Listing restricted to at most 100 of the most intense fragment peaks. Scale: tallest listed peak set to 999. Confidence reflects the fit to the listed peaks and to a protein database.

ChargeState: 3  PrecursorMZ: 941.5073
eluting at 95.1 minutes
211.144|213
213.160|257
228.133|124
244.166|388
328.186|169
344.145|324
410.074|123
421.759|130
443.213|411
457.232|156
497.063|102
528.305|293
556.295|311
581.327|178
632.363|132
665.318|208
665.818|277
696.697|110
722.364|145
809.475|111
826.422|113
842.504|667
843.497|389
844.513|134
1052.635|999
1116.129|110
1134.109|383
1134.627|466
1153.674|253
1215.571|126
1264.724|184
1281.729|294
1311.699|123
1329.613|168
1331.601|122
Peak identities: {"y2": 244.166, "y6": 632.363, "y8": 842.504, "y8++": 421.759, "y10": 1052.635, "y11": 1153.674, "y12": 1281.729, "y21++": 1134.109, "b2": 213.160, "b3": 328.186, "b4": 443.213, "b5": 556.295, "b11": 1215.571, "b12": 1329.613, "y12-NH3": 1264.724, "a5": 528.305, "int(LP)": 211.144, "int(IN)": 228.133, "int(LDD)": 344.145, "int(LDDL)": 457.232}
Sequences that fit: {"VLDDLPENSPINIVQTPIPITTSVPK + a sodium ion in place of a proton (+21.982 Da) (site open)": "uncertain, 40%", "something unlisted": "uncertain, 60%"}
Precursor neutral mass: 2821.500 Da

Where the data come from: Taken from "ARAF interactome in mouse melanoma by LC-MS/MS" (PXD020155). Sample source (organism): Mus musculus. NP40 lysis; anti-ARAF immunoprecipitation with protein-A magnetic beads; on-bead trypsin/LysC digestion; C18 StageTip desalting; nanoLC on a 50 cm C18 column; Q Exactive HF-X, data-dependent top-20 HCD, label-free. Recorded for this sample: strain: NRAS-mutated mouse melanoma cells; material: cultured melanoma cells; medium: HAM F-12 with 10% fetal bovine serum; extract: anti-ARAF immunoprecipitation, on-bead tryptic digest. The peptides result from digestion with trypsin. Fragmentation was carried out by HCD, with Q Exactive HF-X as the instrument.